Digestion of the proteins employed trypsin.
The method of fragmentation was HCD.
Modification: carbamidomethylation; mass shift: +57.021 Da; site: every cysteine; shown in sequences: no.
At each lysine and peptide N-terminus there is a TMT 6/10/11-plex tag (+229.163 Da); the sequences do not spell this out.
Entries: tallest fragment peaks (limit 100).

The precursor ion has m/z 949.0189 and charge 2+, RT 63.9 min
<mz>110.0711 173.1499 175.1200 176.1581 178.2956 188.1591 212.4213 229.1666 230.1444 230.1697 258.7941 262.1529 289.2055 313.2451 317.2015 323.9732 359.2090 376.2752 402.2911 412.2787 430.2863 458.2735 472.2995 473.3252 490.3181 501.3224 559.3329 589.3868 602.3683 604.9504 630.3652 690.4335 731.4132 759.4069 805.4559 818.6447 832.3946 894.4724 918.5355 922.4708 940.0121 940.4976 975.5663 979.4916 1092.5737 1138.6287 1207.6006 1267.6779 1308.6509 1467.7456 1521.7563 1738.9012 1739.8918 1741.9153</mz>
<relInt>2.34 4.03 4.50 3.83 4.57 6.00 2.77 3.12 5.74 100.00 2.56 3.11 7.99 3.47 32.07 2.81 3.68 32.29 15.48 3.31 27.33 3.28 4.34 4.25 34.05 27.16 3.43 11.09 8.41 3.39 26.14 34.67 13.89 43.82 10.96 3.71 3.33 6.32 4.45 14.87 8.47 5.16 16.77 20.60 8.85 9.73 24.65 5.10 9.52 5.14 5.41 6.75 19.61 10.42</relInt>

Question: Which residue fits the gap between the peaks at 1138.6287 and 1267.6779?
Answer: Difference 129.0492, in line with glutamate (E) (residue mass 129.0426).

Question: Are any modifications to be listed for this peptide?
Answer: No, nothing to report.

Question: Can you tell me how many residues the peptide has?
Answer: The peptide is 13 residues long.

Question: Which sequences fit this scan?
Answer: SLAEEYGLDTVNK, probability 99%

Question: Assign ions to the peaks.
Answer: tag ion (230.17); b_5 (759.41); y_4 (690.43); y_2 (490.32); y_1 (376.28); b_1 (317.20); b_2 (430.29); b_3 (501.32); b_4 (630.37); b_9 (1207.60); b_7 (979.49); y_7 (975.57); a_2 (402.29); b_6 (922.47); a_5 (731.41); y_3 (589.39); y_5 (805.46); y_8 (1138.63); b_10 (1308.65); b_8 (1092.57); precursor-H2O^2 (940.01); a_4 (602.37); a_1 (289.21); a_6 (894.47); b_12 (1521.76); precursor-NH3^2 (940.50); y_11 (1467.75); y_9 (1267.68); y_6 (918.54); a_3 (473.33); b_2-H2O (412.28)

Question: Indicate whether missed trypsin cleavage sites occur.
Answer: None present.

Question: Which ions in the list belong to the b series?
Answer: b1, b2, b3, b4, b5, b6, b7, b8, b9, b10 and b12.

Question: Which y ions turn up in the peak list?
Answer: y1, y2, y3, y4, y5, y6, y7, y8, y9 and y11.